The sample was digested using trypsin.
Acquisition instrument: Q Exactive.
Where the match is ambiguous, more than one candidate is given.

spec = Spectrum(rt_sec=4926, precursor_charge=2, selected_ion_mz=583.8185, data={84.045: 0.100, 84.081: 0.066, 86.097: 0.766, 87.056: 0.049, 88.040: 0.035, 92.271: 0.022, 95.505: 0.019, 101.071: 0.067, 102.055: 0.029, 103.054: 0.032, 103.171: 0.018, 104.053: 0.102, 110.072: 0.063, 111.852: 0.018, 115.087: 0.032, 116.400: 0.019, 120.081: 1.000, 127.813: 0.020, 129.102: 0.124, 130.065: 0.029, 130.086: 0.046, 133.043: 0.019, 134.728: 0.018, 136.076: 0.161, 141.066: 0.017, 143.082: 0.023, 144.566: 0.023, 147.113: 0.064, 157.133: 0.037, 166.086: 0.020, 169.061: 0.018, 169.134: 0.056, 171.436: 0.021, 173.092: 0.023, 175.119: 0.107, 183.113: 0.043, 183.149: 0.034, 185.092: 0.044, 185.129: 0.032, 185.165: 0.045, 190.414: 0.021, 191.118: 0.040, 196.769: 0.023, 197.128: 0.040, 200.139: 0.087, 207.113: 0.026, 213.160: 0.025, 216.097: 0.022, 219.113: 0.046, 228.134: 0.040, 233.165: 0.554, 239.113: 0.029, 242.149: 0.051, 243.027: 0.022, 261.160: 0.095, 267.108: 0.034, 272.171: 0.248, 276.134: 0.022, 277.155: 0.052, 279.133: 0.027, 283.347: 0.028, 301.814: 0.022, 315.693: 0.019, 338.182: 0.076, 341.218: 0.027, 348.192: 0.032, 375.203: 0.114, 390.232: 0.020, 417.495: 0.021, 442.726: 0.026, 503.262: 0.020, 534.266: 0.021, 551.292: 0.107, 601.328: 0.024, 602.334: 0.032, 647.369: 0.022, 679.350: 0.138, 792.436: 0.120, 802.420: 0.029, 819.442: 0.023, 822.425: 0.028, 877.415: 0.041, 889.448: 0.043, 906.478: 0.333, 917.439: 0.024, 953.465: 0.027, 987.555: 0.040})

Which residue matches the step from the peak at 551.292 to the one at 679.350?
Spacing 128.058 -> glutamine (Q), residue mass 128.059.

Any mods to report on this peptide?
No, none to report.

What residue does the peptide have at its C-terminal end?
Residue: arginine (R).

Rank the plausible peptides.
FINLQNVYR (99%)

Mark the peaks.
120.081 → immonium F
86.097 → immonium L/I
233.165 → a2
906.478 → y7
136.076 → immonium Y
679.350 → y5
792.436 → y6
375.203 → b3
175.119 → y1
551.292 → y4
84.045 → immonium Q-NH3
261.160 → b2
200.139 → internal-IN-CO
338.182 → y2
101.071 → immonium Q
242.149 → internal-LQ
87.056 → immonium N
889.448 → y7-NH3
228.134 → internal-IN
341.218 → internal-INL
534.266 → y4-NH3